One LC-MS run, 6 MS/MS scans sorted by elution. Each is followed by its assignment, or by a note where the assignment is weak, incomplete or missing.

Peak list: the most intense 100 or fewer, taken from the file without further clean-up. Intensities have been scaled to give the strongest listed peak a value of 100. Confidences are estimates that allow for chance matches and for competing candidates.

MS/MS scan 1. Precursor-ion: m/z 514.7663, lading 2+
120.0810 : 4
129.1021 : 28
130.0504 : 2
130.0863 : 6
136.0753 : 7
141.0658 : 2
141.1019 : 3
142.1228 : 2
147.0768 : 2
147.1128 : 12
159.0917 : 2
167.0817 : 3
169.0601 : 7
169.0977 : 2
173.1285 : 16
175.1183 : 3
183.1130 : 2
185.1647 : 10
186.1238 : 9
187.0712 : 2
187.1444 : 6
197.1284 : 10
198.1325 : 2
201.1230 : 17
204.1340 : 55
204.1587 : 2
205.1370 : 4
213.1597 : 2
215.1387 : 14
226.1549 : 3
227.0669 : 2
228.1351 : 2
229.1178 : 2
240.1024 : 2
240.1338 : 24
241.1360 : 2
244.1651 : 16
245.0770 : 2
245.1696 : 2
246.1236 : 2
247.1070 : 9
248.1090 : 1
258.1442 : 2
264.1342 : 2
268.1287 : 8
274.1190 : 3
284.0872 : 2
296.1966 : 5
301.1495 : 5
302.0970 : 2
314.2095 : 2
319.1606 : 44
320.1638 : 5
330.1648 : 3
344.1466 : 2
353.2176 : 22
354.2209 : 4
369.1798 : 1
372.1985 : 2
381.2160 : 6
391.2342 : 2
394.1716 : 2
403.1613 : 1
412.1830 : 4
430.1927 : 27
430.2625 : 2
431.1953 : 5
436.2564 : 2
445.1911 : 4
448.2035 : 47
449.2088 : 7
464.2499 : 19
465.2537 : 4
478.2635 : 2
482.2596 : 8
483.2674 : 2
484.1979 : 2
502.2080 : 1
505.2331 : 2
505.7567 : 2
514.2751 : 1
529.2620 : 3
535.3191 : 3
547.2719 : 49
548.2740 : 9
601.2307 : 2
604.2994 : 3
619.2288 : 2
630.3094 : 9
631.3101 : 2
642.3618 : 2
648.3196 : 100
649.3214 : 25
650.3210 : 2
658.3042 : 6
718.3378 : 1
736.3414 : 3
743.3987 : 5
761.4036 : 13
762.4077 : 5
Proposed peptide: [Glu->pyro-Glu]-EGVITVEDGK - fair
Explained peaks:
648.3196 y6+
204.1340 y2+
547.2719 y5+
448.2035 y4+
319.1606 y3+
129.1021 y1-H2O+
430.1927 y4-H2O+
649.3214 y6+ isotope
240.1338 a3+
353.2176 a4+
464.2499 b5-H2O+
201.1230 int TV
173.1285 int TV-CO
215.1387 int IT
761.4036 y7+
147.1128 y1+
197.1284 int IT-H2O
185.1647 int VI-CO
548.2740 y5+ isotope
186.1238 y2-H2O+
630.3094 y6-H2O+
482.2596 b5+
268.1287 b3+
449.2088 y4+ isotope
169.0601 b2+
187.1444 int IT-CO
130.0863 y1-NH3+
381.2160 b4+
431.1953 y4-H2O+ isotope
296.1966 int VIT-H2O
743.3987 y7-H2O+
320.1638 y3+ isotope
762.4077 y7+ isotope
301.1495 y3-H2O+
205.1370 y2+ isotope
354.2209 a4+ isotope
445.1911 int TVED
465.2537 b5-H2O+ isotope
330.1648 int TVE
529.2620 y5-H2O+
229.1178 int VE
227.0669 int ED-H2O
631.3101 y6-H2O+ isotope
483.2674 b5+ isotope
213.1597 int VI
314.2095 int VIT
183.1130 int TV-H2O
344.1466 int VED
141.0658 a2+
241.1360 a3+ isotope
302.0970 int EDG
284.0872 int EDG-H2O
198.1325 int IT-H2O isotope
650.3210 y6+ 2nd isotope
245.0770 int ED
505.7567 p-H2O++
372.1985 y7-H2O++

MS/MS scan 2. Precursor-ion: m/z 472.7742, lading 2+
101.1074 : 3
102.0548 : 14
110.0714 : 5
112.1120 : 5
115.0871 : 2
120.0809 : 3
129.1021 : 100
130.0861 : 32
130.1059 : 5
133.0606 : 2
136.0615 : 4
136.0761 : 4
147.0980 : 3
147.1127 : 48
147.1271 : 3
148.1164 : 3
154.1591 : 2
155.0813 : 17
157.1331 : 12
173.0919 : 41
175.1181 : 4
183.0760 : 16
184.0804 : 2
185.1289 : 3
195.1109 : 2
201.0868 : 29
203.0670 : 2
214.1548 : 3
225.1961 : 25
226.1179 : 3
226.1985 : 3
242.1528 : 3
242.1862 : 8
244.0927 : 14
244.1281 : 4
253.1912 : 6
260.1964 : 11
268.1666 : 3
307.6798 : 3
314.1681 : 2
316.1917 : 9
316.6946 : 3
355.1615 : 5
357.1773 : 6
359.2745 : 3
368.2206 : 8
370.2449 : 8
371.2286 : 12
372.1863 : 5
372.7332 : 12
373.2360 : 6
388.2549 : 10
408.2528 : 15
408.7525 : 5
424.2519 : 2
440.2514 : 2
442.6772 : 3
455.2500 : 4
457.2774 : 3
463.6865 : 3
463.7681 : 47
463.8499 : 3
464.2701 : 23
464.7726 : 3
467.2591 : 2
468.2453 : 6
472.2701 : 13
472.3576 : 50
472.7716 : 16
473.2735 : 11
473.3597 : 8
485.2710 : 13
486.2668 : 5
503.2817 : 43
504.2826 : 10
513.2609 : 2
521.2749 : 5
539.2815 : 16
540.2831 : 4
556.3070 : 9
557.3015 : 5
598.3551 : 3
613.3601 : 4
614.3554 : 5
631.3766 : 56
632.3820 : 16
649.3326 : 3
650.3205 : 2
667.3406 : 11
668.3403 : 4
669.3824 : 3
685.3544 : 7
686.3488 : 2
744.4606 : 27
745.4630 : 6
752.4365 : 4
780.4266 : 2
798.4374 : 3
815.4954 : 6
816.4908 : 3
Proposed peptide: EAIKDQLK - firm
Matched intensity: 75%
Explained peaks:
129.1021 y1-H2O+
631.3766 y5+
147.1127 y1+
463.7681 p-H2O++
503.2817 y4+
173.0919 a2+
130.0861 y1-NH3+
201.0868 b2+
744.4606 y6+
464.2701 p-H2O++ isotope
632.3820 y5+ isotope
183.0760 b2-H2O+
539.2815 b5-H2O+
472.7716 p++
408.2528 y7++
102.0548 a1+
244.0927 int DQ
485.2710 y4-H2O+
372.7332 y6++
157.1331 int AI-CO
371.2286 y3-NH3+
260.1964 y2+
667.3406 b6-H2O+
473.2735 p++ isotope
504.2826 y4+ isotope
388.2549 y3+
316.1917 y5++
242.1862 y2-H2O+
370.2449 y3-H2O+
685.3544 b6+
373.2360 y6++ isotope
745.4630 y6+ isotope
357.1773 int DQL
815.4954 y7+
372.1863 int KDQ
130.1059 y1-H2O+ isotope
614.3554 y5-NH3+
408.7525 y7++ isotope
540.2831 b5-H2O+ isotope
668.3403 b6-H2O+ isotope
244.1281 int KD
613.3601 y5-H2O+
316.6946 y5++ isotope
307.6798 y5-NH3++
464.7726 p-H2O++ 2nd isotope
185.1289 int AI
101.1074 imm. K
148.1164 y1+ isotope
798.4374 b7+
780.4266 b7-H2O+
184.0804 b2-H2O+ isotope
424.2519 b4-H2O+
314.1681 b3+

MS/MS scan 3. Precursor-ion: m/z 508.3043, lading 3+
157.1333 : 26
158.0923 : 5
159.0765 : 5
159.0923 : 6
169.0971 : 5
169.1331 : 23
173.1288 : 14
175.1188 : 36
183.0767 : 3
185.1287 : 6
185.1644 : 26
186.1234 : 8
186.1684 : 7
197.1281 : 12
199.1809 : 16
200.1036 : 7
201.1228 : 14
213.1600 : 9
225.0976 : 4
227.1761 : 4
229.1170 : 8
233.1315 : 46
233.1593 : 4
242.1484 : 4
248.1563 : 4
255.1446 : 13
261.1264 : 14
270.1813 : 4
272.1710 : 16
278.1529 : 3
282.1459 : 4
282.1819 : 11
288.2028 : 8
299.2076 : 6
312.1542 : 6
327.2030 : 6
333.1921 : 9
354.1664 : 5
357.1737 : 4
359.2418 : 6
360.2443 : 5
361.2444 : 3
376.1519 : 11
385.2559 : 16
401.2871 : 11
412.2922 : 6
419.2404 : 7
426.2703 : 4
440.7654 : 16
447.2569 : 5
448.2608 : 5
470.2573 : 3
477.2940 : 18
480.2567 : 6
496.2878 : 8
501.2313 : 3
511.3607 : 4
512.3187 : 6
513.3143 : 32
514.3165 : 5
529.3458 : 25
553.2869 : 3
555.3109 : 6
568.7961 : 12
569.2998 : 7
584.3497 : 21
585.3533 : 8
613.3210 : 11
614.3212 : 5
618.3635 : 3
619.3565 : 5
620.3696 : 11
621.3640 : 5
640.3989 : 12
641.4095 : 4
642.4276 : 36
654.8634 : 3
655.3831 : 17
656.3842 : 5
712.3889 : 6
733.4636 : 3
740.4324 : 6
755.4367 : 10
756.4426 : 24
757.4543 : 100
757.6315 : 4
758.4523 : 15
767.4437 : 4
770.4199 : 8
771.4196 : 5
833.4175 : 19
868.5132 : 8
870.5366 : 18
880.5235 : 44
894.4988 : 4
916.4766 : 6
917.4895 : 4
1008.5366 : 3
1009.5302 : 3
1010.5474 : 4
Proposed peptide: [Carbamidomethyl]-IKLVELDAAQLPR - tentative; alternatively IK[Carbamidomethyl]LVELDAAQLPR - speculative
Explained peaks for the leading candidate:
175.1188 y1+
513.3143 y4+
584.3497 y5+
655.3831 y6+
385.2559 y3+
272.1710 y2+
255.1446 y2-NH3+
640.3989 b5+
282.1819 b2-NH3+
496.2878 y4-NH3+
770.4199 y7+
585.3533 y5+ isotope
868.5132 b7+
412.2922 b3+
299.2076 b2+
771.4196 y7+ isotope
656.3842 y6+ isotope
158.0923 y1-NH3+
514.3165 y4+ isotope
511.3607 b4+

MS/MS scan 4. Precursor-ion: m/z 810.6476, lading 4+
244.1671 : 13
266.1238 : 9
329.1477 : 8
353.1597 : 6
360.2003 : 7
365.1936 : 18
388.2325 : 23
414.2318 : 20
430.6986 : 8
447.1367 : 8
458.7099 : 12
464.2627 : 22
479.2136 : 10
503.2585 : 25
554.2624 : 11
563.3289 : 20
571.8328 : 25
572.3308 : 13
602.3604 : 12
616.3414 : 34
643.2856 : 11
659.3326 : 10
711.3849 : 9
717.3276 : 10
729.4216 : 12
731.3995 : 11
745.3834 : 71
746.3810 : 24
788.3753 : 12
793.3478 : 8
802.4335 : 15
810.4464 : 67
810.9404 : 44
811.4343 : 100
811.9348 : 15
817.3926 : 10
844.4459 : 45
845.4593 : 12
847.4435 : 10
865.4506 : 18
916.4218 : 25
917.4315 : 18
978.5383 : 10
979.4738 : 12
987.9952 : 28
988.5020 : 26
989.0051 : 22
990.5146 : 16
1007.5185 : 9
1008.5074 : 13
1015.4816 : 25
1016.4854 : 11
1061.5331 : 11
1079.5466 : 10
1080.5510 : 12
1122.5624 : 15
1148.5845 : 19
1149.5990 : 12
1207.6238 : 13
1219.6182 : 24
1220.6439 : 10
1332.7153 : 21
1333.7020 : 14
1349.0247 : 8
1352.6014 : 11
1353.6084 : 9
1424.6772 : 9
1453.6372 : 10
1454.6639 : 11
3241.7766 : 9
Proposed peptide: TN[Deamidated]SHIYAQVYSPC[Carbamidomethyl]GTQVLASASTAEAEVRK - good
Matched intensity: 27%
Explained peaks:
987.9952 y19++
988.5020 y19++ isotope
1015.4816 b9+
916.4218 b8+
1219.6182 y12+
989.0051 y19++ 2nd isotope
1332.7153 y13+
1148.5845 y11+
917.4315 b8+ isotope
990.5146 y9+
802.4335 y7+
1008.5074 y28+++
979.4738 y27+++
602.3604 y5+
458.7099 b8++
731.3995 y6+
643.2856 int PC[Carbamidomethyl]GTQV
1016.4854 b9+ isotope
554.2624 b5+
717.3276 b6+

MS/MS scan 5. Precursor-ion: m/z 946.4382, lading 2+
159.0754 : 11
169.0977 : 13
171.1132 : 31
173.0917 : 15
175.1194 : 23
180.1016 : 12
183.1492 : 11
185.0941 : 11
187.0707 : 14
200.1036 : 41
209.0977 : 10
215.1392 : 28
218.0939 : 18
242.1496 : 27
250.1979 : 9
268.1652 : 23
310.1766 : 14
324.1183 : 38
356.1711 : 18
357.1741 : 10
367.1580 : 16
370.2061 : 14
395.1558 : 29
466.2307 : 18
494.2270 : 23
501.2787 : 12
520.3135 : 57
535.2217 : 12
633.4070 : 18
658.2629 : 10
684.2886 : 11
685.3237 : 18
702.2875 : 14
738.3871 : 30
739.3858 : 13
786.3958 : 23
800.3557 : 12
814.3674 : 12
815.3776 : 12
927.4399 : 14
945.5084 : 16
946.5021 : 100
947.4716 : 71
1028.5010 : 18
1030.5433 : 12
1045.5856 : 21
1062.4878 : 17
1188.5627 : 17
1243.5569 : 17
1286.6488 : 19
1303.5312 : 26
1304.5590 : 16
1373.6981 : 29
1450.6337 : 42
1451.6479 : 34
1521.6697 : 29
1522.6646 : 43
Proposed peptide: AVAQAFDC[Carbamidomethyl]TIEFEFSR selected as M+1 - firm
Matched intensity: 25%
Explained peaks:
1522.6646 y12+ isotope
1450.6337 y11+
1451.6479 y11+ isotope
171.1132 b2+
1521.6697 y12+
242.1496 b3+
175.1194 y1+
1028.5010 y8+
685.3237 y5+
927.4399 y7+
370.2061 b4+
814.3674 y6+
815.3776 y6+ isotope

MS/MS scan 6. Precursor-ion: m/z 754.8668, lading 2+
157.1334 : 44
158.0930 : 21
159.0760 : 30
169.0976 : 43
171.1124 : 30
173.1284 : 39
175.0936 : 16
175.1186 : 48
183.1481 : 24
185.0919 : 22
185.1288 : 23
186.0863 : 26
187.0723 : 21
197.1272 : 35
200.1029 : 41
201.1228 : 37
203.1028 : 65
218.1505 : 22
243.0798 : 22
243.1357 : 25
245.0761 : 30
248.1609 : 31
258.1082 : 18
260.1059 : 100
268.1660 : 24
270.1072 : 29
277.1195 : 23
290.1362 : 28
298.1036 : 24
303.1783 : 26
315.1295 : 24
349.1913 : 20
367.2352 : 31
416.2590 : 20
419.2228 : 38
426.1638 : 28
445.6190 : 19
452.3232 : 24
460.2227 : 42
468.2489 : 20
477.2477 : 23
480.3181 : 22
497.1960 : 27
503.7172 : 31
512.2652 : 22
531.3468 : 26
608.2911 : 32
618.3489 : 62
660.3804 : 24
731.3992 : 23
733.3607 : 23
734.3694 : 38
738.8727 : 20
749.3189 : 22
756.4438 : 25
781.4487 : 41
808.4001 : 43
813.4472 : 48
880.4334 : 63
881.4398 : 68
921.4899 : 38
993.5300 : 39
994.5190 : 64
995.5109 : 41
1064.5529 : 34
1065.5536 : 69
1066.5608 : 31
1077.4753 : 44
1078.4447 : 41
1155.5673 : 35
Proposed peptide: EDAQALFDAMLAGR selected as M+1 - firm
Matched intensity: 28%
Explained peaks:
1065.5536 y10+ isotope
881.4398 y8+ isotope
880.4334 y8+
618.3489 y6+
175.1186 y1+
993.5300 y9+
734.3694 y7+ isotope
1064.5529 y10+
1066.5608 y10+ 2nd isotope
245.0761 b2+
426.1638 b4-H2O+
497.1960 b5-H2O+
303.1783 y3+
298.1036 b3-H2O+
733.3607 y7+
158.0930 y1-NH3+
416.2590 y4+

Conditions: Sample source (organism): Cupriavidus metallidurans CH34. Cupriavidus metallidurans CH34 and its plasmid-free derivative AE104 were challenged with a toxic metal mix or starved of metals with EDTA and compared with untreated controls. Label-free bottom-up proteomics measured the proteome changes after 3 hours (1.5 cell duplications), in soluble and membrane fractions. Conditions of this sample: medium: Tris-buffered mineral salt medium with sodium gluconate. Proteins were proteolysed with trypsin. Recorded with HCD fragmentation (instrument: Orbitrap Exploris 480).